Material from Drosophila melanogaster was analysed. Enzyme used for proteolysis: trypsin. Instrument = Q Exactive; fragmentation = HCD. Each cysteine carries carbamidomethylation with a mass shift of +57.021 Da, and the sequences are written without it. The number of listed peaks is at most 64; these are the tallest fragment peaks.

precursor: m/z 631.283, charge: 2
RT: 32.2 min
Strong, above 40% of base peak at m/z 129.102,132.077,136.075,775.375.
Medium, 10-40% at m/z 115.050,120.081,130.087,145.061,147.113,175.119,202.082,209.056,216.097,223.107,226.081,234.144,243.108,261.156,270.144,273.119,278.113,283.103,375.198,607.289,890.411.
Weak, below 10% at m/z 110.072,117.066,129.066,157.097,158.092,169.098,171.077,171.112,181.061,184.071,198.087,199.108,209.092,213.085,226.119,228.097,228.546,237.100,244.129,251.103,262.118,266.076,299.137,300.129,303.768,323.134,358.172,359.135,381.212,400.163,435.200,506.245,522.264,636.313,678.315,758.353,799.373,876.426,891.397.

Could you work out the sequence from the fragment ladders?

The precursor is at m/z 631.283, its charge is 2+, and its neutral mass is 1260.551 Da.

y ladder (C-terminus first), start = water + proton (19.018):
y1 147.113: +128.095 = K
y2 261.156: +114.043 = N
y3 375.198: +114.042 = N
y4 522.264: +147.066 = F
y5 636.313: +114.049 = N
y6 799.373: +163.060 = Y
What is left from the last y ion to MH+: 462.19 = a gap, left open

Start at 1.007 (a proton) and follow the b series from the N-terminus:
b2 243.108: +242.101 = a gap that fits N + Q (order open)
b3 300.129: +57.021 = G

Joining the ladders at b 300.129 and y 799.373: 163.06 = Y

Partial sequence: [242.101 Da]GYYNFNNK.

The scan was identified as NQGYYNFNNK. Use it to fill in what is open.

242.101 = NQ (calculated 242.102)
The peptide's calculated mass is 1260.552 Da.

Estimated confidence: 0.99
Ion assignments: 120.081 -> imm F, 129.102 -> y1-H2O+, 130.087 -> y1-NH3+, 136.075 -> imm Y, 147.113 -> y1+, 226.081 -> b2-NH3+, 243.108 -> b2+, 244.129 -> y2-NH3+, 261.156 -> y2+, 283.103 -> b3-NH3+, 300.129 -> b3+, 358.172 -> y3-NH3+, 375.198 -> y3+, 522.264 -> y4+, 636.313 -> y5+, 799.373 -> y6+